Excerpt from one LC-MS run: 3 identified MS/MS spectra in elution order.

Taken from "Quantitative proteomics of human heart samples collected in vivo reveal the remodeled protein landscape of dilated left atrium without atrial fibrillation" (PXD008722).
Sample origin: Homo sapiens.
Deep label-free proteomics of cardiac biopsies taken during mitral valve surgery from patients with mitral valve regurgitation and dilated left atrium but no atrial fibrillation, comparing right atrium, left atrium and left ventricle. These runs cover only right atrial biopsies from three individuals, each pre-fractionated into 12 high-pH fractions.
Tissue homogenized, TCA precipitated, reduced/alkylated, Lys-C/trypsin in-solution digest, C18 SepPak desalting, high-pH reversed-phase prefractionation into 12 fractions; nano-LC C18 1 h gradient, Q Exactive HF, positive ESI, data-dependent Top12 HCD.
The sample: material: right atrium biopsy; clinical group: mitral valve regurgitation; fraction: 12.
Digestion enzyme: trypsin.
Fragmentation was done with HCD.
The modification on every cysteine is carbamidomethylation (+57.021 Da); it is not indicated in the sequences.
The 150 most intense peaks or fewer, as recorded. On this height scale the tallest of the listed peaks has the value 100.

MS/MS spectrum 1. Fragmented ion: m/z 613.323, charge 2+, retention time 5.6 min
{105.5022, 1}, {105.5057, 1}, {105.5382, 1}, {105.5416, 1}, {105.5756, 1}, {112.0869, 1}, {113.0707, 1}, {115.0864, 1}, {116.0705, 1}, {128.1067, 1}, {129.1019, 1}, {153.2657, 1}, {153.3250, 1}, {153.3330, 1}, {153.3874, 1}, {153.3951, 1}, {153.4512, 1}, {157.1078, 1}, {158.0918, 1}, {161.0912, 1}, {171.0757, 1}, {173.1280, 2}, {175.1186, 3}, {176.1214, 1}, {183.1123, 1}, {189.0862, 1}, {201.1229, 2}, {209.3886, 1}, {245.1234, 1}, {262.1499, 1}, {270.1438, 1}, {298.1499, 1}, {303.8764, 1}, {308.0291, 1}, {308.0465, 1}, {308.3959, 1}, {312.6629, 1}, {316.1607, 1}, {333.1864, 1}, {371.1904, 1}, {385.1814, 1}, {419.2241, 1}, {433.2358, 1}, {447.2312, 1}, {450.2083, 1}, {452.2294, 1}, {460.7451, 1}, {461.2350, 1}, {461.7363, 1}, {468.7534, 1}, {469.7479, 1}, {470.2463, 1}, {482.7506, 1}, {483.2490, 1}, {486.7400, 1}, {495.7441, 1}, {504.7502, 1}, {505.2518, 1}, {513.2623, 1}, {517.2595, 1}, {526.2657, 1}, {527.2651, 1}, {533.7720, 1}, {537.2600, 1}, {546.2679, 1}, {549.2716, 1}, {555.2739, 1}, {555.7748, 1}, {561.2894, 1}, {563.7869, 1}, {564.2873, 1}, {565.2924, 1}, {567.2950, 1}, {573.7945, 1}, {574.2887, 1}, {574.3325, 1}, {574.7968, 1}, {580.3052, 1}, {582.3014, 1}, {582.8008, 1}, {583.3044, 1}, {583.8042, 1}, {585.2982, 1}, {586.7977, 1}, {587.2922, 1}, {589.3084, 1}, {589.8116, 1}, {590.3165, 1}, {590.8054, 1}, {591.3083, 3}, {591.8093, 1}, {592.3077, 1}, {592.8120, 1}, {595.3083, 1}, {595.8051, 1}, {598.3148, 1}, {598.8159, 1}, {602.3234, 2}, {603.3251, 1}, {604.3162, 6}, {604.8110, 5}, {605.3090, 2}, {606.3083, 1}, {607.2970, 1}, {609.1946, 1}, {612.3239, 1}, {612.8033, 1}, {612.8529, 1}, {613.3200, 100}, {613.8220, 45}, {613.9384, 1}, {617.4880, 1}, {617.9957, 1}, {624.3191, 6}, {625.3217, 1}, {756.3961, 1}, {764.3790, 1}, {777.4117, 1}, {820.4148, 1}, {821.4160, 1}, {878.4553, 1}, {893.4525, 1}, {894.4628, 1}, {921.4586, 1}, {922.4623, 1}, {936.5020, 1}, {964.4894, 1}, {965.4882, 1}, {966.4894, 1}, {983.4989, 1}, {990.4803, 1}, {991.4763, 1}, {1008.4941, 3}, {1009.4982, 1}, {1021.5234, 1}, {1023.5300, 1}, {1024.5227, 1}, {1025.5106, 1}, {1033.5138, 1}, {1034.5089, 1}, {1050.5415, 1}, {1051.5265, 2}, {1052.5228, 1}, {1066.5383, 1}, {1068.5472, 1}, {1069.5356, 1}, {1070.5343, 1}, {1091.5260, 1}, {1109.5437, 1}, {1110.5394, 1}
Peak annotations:
| m/z | ion |
|---|---|
| 613.3200 | precursor++ |
| 613.8220 | precursor++ isotope |
| 604.3162 | precursor-H2O++ |
| 624.3191 | y6 |
| 175.1186 | y1 |
| 1008.4941 | y10-NH3 |
| 602.3234 | b6 |
| 173.1280 | a2 |
| 1051.5265 | b11 |
| 201.1229 | b2 |
| 820.4148 | y8-NH3 |
| 555.2739 | y11-NH3++ |
| 504.7502 | y10-NH3++ |
| 921.4586 | y9-NH3 |
| 625.3217 | y6 isotope |
| 1109.5437 | y11-NH3 |
| 1009.4982 | y10-NH3 isotope |
| 1023.5300 | a11 |
| 1052.5228 | b11 isotope |
| 513.2623 | y10++ |
| 893.4525 | b9 |
| 505.2518 | y10-NH3++ isotope |
| 564.2873 | y11++ isotope |
| 333.1864 | y3 |
| 1033.5138 | b11-H2O |
| 563.7869 | y11++ |
| 461.2350 | y9-NH3++ |
| 964.4894 | b10 |
| 555.7748 | y11-NH3++ isotope |
| 270.1438 | b3-H2O |
| 603.3251 | b6 isotope |
| 183.1123 | b2-H2O |
| 469.7479 | y9++ |
| 112.0869 | immonium R-NH3 |
| 419.2241 | y8++ |
| 447.2312 | b9++ |
| 171.0757 | internal TS-H2O |
| 470.2463 | y9++ isotope |
| 482.7506 | b10++ |
| 158.0918 | y1-NH3 |
| 922.4623 | y9-NH3 isotope |
| 585.2982 | b6-NH3 |
| 821.4160 | y8-NH3 isotope |
| 1110.5394 | y11-NH3 isotope |
| 189.0862 | internal TS |
| 936.5020 | a10 |
| 526.2657 | b11++ |
| 262.1499 | y2 |
| 607.2970 | y6-NH3 |
| 756.3961 | b8 |
| 1025.5106 | y10 |
| 574.3325 | a6 |
| 312.6629 | y6++ |
| 245.1234 | y2-NH3 |
| 161.0912 | internal TS-CO |
| 483.2490 | b10++ isotope |
| 461.7363 | y9-NH3++ isotope |
| 450.2083 | internal PGHAS |
| 1034.5089 | b11-H2O isotope |
| 157.1078 | y1-H2O |
| 371.1904 | b4-H2O |
| 460.7451 | y9-H2O++ |
| 176.1214 | y1 isotope |
| 894.4628 | b9 isotope |
| 517.2595 | b11-H2O++ |
| 316.1607 | y3-NH3 |
Candidates:
1. VTSTGRPGHASR (confidence 99%)

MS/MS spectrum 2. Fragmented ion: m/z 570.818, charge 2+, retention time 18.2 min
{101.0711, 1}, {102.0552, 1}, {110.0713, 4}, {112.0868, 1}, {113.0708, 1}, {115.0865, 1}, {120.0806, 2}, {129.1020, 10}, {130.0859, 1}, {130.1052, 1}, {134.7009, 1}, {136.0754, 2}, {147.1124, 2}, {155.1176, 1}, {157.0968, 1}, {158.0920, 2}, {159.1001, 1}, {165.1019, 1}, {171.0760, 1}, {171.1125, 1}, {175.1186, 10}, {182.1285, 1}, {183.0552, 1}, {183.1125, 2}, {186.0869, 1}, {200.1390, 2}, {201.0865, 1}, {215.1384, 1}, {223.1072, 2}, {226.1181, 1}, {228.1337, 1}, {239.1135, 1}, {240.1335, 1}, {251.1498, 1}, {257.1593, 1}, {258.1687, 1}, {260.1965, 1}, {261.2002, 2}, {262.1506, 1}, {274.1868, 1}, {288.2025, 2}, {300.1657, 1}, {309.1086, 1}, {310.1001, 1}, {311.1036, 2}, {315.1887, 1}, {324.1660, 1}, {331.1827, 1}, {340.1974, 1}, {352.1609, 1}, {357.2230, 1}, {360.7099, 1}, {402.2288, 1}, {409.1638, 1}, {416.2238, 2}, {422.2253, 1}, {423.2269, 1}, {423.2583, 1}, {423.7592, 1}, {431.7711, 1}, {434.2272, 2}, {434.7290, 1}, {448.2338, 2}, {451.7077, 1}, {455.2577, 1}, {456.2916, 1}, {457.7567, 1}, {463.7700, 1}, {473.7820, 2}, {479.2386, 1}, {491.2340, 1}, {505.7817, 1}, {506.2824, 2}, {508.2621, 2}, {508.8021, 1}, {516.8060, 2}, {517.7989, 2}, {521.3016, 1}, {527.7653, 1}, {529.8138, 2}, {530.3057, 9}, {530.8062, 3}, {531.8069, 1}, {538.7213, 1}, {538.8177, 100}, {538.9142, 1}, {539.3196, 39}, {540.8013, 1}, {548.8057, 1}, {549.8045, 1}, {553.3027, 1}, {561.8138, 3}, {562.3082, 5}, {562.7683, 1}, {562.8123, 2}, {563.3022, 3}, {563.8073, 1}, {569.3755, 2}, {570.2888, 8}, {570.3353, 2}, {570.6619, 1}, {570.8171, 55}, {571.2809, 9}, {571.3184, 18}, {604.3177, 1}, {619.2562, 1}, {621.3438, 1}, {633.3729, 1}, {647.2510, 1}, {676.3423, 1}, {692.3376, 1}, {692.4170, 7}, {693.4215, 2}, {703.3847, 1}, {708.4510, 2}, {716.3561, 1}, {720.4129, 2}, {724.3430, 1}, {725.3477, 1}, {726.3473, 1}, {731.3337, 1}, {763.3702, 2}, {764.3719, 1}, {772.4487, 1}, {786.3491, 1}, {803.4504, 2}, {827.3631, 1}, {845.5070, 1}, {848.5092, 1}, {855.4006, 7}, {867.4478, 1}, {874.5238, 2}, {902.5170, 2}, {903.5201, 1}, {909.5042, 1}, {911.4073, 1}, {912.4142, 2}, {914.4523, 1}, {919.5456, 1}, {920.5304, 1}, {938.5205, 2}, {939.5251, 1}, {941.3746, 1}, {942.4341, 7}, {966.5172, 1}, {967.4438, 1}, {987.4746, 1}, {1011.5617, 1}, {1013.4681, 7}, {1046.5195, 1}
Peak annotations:
| m/z | ion |
|---|---|
| 538.8177 | precursor-CH4SO++ |
| 570.8171 | precursor++ |
| 539.3196 | precursor-CH4SO++ isotope |
| 571.3184 | precursor++ isotope |
| 175.1186 | y1 |
| 692.4170 | a6 |
| 562.3082 | precursor-NH3++ |
| 110.0713 | immonium H |
| 561.8138 | precursor-H2O++ |
| 902.5170 | b8-CH4SO |
| 158.0920 | y1-NH3 |
| 569.3755 | y5-CH4SO |
| 720.4129 | b6 |
| 803.4504 | b7-CH4SO |
| 938.5205 | a8 |
| 562.8123 | precursor-NH3++ isotope |
| 434.2272 | b7++ |
| 693.4215 | a6 isotope |
| 508.2621 | b4 |
| 772.4487 | y6-NH3 |
| 633.3729 | y5 |
| 505.7817 | y8-NH3++ |
| 491.2340 | b4-NH3 |
| 112.0868 | immonium R-NH3 |
| 257.1593 | y2-NH3 |
| 604.3177 | b5-NH3 |
| 357.2230 | y3-CH4SO |
| 360.7099 | b6++ |
| 966.5172 | b8 |
| 274.1868 | y2 |
| 352.1609 | b3 |
| 455.2577 | y7-NH3++ |
| 867.4478 | b7 |
| 431.7711 | y7-CH4SO++ |
| 903.5201 | b8-CH4SO isotope |
| 621.3438 | b5 |
| 909.5042 | y7-NH3 |
| 703.3847 | b6-NH3 |
| 434.7290 | b7++ isotope |
| 324.1660 | a3 |
| 939.5251 | a8 isotope |
| 463.7700 | y7++ |
| 456.2916 | y4-CH4SO |
Candidates:
1. (+42.01)-ATHRLVM(+15.99)VR (confidence 90%)

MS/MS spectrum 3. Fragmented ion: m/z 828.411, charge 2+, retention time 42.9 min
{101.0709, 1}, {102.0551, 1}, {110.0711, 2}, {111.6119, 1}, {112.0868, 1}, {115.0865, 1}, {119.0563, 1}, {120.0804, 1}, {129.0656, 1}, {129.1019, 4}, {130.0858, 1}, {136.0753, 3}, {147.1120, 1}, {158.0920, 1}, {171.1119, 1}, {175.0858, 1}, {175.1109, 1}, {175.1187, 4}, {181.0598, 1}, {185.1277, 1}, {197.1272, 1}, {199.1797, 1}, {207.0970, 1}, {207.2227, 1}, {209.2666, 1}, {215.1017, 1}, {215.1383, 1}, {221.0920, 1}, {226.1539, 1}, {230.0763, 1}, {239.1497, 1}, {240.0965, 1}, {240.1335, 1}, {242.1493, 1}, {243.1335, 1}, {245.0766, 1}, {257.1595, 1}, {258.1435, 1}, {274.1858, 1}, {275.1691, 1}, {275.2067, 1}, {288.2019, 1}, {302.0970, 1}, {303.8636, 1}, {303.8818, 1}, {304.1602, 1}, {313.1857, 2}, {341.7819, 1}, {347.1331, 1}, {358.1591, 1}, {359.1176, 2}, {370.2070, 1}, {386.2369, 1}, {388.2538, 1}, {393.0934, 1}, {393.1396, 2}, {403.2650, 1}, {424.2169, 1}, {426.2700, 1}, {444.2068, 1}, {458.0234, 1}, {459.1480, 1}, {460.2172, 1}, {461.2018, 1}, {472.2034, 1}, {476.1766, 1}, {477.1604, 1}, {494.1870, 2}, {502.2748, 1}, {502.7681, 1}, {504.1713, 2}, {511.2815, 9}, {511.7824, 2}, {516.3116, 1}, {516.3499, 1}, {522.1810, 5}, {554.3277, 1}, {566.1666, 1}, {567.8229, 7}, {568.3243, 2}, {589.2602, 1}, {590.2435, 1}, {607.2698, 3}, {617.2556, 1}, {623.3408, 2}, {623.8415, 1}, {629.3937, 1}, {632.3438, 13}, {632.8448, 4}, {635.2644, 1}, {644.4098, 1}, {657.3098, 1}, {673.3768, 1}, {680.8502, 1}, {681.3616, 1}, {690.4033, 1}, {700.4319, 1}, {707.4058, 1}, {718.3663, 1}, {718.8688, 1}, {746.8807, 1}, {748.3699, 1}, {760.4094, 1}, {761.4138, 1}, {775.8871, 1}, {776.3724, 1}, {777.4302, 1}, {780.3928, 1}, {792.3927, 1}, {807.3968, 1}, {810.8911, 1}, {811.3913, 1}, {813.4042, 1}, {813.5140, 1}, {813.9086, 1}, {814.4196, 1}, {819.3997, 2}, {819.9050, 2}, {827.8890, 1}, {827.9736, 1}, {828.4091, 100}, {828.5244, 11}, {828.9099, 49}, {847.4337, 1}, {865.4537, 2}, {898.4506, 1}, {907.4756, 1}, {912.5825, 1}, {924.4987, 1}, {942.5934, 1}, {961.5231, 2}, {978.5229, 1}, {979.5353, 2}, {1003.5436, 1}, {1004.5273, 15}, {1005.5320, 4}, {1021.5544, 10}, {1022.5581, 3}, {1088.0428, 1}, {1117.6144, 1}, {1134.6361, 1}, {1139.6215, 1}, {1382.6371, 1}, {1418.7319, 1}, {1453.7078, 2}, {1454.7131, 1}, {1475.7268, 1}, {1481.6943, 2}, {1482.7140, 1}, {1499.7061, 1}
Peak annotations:
| m/z | ion |
|---|---|
| 828.4091 | precursor++ |
| 828.9099 | precursor++ isotope |
| 1004.5273 | y8-NH3 |
| 632.3438 | y10++ |
| 1021.5544 | y8 |
| 511.2815 | y8++ |
| 567.8229 | y9++ |
| 522.1810 | b5 |
| 175.1187 | y1 |
| 632.8448 | y10++ isotope |
| 1005.5320 | y8-NH3 isotope |
| 607.2698 | a6 |
| 136.0753 | immonium Y |
| 1022.5581 | y8 isotope |
| 511.7824 | y8++ isotope |
| 393.1396 | b4 |
| 819.9050 | precursor-NH3++ |
| 568.3243 | y9++ isotope |
| 504.1713 | b5-H2O |
| 359.1176 | internal GGDE |
| 623.3408 | y10-H2O++ |
| 1453.7078 | a13 |
| 494.1870 | a5 |
| 819.3997 | precursor-H2O++ |
| 1481.6943 | b13 |
| 673.3768 | y5-NH3 |
| 635.2644 | b6 |
| 120.0804 | immonium F |
| 215.1383 | internal EI-CO |
| 690.4033 | y5 |
| 777.4302 | y6 |
| 1382.6371 | b12 |
| 907.4756 | y7-NH3 |
| 718.3663 | y12++ |
| 502.7681 | y8-NH3++ |
| 1003.5436 | y8-H2O |
| 760.4094 | y6-NH3 |
| 257.1595 | y2-NH3 |
| 1134.6361 | y9 |
| 617.2556 | b6-H2O |
| 102.0551 | immonium E |
| 245.0766 | internal DE |
| 302.0970 | internal GDE |
| 243.1335 | internal EI |
| 274.1858 | y2 |
| 1117.6144 | y9-NH3 |
| 924.4987 | y7 |
| 1475.7268 | y13-NH3 |
| 221.0920 | b2 |
| 230.0763 | internal GGD |
| 718.8688 | y12++ isotope |
| 1454.7131 | a13 isotope |
| 112.0868 | immonium R-NH3 |
| 761.4138 | y6-NH3 isotope |
| 748.3699 | internal PFSPYR |
| 502.2748 | y8-H2O++ |
| 158.0920 | y1-NH3 |
| 746.8807 | y13++ |
| 358.1591 | internal DEI |
| 680.8502 | y11-H2O++ |
| 623.8415 | y10-H2O++ isotope |
Candidates:
1. YGGDEIPFSPYRVR (confidence 99%)